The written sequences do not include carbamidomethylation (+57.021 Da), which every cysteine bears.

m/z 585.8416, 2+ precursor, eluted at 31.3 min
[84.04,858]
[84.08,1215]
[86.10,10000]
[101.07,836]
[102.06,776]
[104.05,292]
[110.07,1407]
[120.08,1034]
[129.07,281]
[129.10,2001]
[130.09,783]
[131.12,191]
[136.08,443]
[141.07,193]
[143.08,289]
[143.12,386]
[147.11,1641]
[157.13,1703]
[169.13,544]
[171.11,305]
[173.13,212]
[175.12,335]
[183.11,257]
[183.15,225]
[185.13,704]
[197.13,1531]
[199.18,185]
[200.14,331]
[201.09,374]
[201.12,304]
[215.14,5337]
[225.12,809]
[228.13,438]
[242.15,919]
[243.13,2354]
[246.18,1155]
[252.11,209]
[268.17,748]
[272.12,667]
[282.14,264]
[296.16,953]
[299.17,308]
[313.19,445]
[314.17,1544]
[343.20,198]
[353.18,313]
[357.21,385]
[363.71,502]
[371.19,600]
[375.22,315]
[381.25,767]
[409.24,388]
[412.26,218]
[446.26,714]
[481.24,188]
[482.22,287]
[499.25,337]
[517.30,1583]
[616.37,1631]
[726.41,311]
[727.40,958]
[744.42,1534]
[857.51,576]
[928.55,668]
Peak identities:
m/z 147.11: y1 +K
m/z 246.18: y2 +V
m/z 375.22: y3 +E
m/z 446.26: y4 +A
m/z 517.30: y5 +A
m/z 616.37: y6 +V
m/z 744.42: y7 +Q
m/z 857.51: y8 +I
m/z 928.55: y9 +A
m/z 243.13: b2 +EL
m/z 314.17: b3 +A
m/z 129.10: y1-H2O
m/z 130.09: y1-NH3
m/z 357.21: y3-H2O
m/z 726.41: y7-H2O
m/z 727.40: y7-NH3
m/z 363.71: y7-H2O(2+)
m/z 225.12: b2-H2O
m/z 296.16: b3-H2O
m/z 409.24: b4-H2O
m/z 102.06: a1
m/z 215.14: a2
m/z 143.08: int AA
m/z 143.12: int VA-CO
m/z 157.13: int LA-CO
m/z 171.11: int VA
m/z 185.13: int LA
m/z 200.14: int QV-CO
m/z 201.09: int AE
m/z 228.13: int QV
m/z 242.15: int IQ
m/z 272.12: int AAE
m/z 299.17: int QVA
m/z 313.19: int AIQ
m/z 371.19: int VAAE
m/z 412.26: int AIQV
m/z 84.04: immonium E-H2O
m/z 84.08: immonium K-NH3
m/z 86.10: immonium L/I
m/z 101.07: immonium Q
First choice: ELAIQVAAEVK [firm]
Modified residues: none
Calculated monoisotopic mass: 1169.6656 Da
Precursor error: +2.6 ppm
Backbone bonds with an ion: 9 of 10
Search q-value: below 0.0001
Taxon: Aliivibrio salmonicida
Measured neutral mass: 1169.669 Da
Residues whose order the peaks leave open: E1-L2

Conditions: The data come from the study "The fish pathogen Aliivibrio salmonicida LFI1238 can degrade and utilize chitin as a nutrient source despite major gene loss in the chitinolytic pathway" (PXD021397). Source species: Aliivibrio salmonicida LFI1238. Recorded for this sample: strain: LFI1238; medium: minimal medium with 1% beta-chitin as sole carbon source; time: mid-exponential phase. The peptides result from digestion with trypsin. The peptide ions were fragmented by HCD; the mass spectrometer was Q Exactive.